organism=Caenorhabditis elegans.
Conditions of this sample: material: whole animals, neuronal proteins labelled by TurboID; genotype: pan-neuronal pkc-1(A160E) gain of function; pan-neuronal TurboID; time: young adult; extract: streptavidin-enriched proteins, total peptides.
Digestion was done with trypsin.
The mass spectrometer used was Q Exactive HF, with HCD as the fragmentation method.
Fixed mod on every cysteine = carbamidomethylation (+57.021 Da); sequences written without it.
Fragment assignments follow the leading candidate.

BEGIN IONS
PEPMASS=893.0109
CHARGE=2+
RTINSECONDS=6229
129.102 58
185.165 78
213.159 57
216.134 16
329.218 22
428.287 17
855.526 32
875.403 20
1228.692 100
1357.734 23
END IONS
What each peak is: y1-H2O = 129.102; int LV-CO = 185.165; int LV = 213.159; b2 = 216.134; b3 = 329.218; b4 = 428.287; y8 = 855.526; y11 = 1228.692; y12 = 1357.734
Hits: {"SKLVEPFEPGQTLIVK": 0.90}
Monoisotopic mass: 1784.0084 Da; Error: -0.6 ppm; Intensity explained: 95%; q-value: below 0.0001; Taxon: Caenorhabditis elegans; Order not fixed by the main ion series: S1-K2, P6-E8, P9-K16